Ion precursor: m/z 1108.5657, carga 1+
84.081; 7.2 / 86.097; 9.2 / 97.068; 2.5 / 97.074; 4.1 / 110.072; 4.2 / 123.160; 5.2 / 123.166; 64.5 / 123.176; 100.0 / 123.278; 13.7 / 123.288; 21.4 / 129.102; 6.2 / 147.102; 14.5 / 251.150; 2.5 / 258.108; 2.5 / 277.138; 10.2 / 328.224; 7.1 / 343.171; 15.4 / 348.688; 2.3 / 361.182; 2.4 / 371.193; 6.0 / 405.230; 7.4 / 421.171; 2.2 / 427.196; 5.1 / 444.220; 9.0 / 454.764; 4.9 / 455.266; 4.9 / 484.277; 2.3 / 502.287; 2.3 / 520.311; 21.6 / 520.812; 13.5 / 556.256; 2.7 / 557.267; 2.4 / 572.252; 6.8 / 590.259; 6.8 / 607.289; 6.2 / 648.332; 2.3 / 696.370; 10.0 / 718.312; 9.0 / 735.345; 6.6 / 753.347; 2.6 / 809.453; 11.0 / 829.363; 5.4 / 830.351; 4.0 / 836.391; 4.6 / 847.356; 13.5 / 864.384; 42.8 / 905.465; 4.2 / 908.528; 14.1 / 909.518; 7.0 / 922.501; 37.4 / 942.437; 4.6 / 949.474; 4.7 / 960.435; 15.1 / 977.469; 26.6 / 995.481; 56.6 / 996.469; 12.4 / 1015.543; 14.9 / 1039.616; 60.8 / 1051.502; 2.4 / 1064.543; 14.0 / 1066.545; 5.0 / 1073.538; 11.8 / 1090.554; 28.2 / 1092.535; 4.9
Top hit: GERTYQELL
Confidence: almost certain
Mods: none | Molecular formula: C48H77N13O17 | Monoisotopic mass: 1107.5560 Da | Precursor error: +2.2 ppm | Matched intensity: 31% | Bond coverage: 7 of 8 | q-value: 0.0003 | Source protein: H/ACA ribonucleoprotein complex subunit 2 (NHP2, Q9NX24) | Organism: Homo sapiens | Neutral mass: 1107.558 Da | Stretches of unproven order: G1-E2
Peak identities: 86.097: imm. L/I; 343.171: b3; 371.193: int. QEL; 421.171: int. YQE; 427.196: b4-NH3; 444.220: b4; 484.277: y4-H2O; 502.287: y4; 590.259: b5-NH3; 607.289: b5; 718.312: b6-NH3; 735.345: b6; 836.391: a7; 847.356: b7-NH3; 864.384: b7; 905.465: y7-NH3; 922.501: y7; 949.474: a8; 960.435: b8-NH3; 977.469: b8; 1090.554: p-H2O

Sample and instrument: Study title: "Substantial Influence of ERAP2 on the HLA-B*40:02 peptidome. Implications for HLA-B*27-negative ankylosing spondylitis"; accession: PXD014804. The sample comes from Homo sapiens. Recorded for this sample: strain: HMy2.C1R transfected with HLA-B*40:02; material: B lymphoblastoid cells; extract: HLA class I-bound peptides (W6/32 immunoaffinity, acid elution). The workflow contained no protease digestion step. Mass spectrometer: Q Exactive. Fragmentation method: HCD.